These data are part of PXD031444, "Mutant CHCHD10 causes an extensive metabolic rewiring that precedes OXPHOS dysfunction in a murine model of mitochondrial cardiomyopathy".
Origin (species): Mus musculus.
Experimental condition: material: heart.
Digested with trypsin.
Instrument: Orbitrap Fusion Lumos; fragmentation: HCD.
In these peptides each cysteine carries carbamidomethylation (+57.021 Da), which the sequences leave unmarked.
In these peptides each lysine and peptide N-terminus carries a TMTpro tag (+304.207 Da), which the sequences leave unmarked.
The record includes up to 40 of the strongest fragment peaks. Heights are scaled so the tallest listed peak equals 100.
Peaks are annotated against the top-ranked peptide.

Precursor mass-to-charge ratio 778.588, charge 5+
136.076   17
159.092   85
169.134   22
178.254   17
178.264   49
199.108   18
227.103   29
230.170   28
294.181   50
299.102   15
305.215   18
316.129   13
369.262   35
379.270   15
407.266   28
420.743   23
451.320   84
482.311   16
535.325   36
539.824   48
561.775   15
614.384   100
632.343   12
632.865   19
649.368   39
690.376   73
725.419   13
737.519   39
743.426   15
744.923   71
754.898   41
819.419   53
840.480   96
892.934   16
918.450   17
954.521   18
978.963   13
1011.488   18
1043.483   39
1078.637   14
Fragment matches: 451.32 [y1] | 614.38 [y2] | 743.43 [y3] | 840.48 [y4] | 420.74 [y4^2] | 954.52 [y5] | 744.92 [y10^2] | 737.52 [b1] | 369.26 [b1^2] | 482.31 [b3^2] | 1078.64 [b4] | 539.82 [b4^2] | 632.87 [b5^2] | 690.38 [b6^2] | 754.90 [b7^2] | 819.42 [b8^2] | 892.93 [b9^2] | 978.96 [b11^2] | 1043.48 [b12^2] | 725.42 [y3-H2O] | 199.11 [PE-CO internal] | 227.10 [PE internal] | 294.18 [PPV internal] | 316.13 [EW internal] | 407.27 [PPVI internal] | 535.33 [PPVIQ internal] | 649.37 [PPVIQN internal] | 136.08 [Y immonium] | 159.09 [W immonium] | 305.22 [whole tag]
Putative peptide: KPEDWDEEM(+15.99)DGEWEPPVIQNPEYK (99%)
Mods: oxidation on M9; Matched intensity: 85%; Bonds covered: 16 of 23; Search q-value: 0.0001; Protein match: Calreticulin (Calr, P14211); Organism: Mus musculus; Measured neutral mass: 3887.904 Da; Stretches of unproven order: P2-E3, D10-G11, W13-E14, P15-Q19